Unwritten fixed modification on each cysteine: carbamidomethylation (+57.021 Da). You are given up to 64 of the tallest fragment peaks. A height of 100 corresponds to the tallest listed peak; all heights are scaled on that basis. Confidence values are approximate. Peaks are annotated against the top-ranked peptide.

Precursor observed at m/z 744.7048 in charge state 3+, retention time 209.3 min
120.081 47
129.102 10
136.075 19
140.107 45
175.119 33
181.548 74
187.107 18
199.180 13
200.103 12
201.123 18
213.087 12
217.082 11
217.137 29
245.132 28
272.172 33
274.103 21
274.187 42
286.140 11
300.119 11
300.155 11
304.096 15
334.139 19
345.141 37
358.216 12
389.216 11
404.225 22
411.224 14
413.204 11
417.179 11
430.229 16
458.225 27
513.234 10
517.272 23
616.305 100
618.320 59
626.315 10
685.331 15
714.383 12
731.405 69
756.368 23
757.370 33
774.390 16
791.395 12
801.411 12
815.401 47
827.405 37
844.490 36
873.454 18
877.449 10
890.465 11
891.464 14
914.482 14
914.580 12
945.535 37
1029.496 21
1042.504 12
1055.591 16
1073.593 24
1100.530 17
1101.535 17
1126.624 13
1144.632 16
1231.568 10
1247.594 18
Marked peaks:
* 175.119 = y1+
* 685.331 = y5+
* 756.368 = y6+
* 827.405 = y7+
* 791.395 = b7+
* 890.465 = b8+
* 774.390 = b15++
* 1029.496 = b19++
* 120.081 = imm. F
* 136.075 = imm. Y
Sequence: AGYTDK(prop)VVIGMDVAASEFFR, probability 30%; else anything else, probability 70%
Measured neutral mass: 2231.093 Da

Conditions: Organisms in this study: Escherichia coli and Homo sapiens. Digestion was done with trypsin. Fragment spectra were generated by HCD and measured on Orbitrap Eclipse.